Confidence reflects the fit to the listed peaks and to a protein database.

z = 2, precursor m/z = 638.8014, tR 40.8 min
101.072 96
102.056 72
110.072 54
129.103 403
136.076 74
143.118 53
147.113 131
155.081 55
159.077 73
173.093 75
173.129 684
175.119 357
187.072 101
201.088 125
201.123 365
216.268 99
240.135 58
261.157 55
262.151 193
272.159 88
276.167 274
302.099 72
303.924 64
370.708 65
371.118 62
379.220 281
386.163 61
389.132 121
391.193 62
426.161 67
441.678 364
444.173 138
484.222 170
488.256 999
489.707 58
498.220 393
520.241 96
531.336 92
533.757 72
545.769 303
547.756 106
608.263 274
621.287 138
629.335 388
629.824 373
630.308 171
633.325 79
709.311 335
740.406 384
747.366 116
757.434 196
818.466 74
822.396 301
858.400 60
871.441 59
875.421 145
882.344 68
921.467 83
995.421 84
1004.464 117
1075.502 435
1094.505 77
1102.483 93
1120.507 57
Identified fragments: 175.119 y(1) +R; 531.336 y(4) +SLR; 757.434 y(6) +PE; 379.220 y(6)^2; 488.256 y(8)^2 +SM; 545.769 y(9)^2 +D; 187.072 b(2) +GE; 302.099 b(3) +D; 389.132 b(4) +S; 1102.483 b(10); 740.406 y(6)-17; 370.708 y(6)-17^2; 871.441 y(7)-17; 371.118 b(4)-18; 159.077 a(2); 102.056 immonium E
Putative peptide: GEDSMPESLRR (confidence 0.99)
PTMs: none; Formula: C50H85N17O20S; Monoisotopic mass: 1275.5877 Da; Error: +0.4 ppm; Intensity explained: 30%; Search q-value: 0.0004; Source protein: UDP-glucose 4-epimerase (Gale, Q8R059); Organism: Mus musculus; Neutral mass: 1275.588 Da; Order not shown by the fragments: G1-E2, P6-E7, S8-R10
Probable second peptide in the scan: YNHSHDQLVLTGSSDSR/3 at m/z 639.30, with 262.151 y(2); 608.263 y(6); 709.311 y(7); 822.396 y(8); 882.344 b(7); 921.467 y(9); 1094.505 b(9)

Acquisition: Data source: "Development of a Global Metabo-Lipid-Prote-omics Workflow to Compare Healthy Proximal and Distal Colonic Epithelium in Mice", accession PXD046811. Species sampled: Mus musculus. Experimental condition: genotype: wild type; health: healthy. Protein digestion was performed with trypsin. Run on Q Exactive HF-X, fragmented with HCD.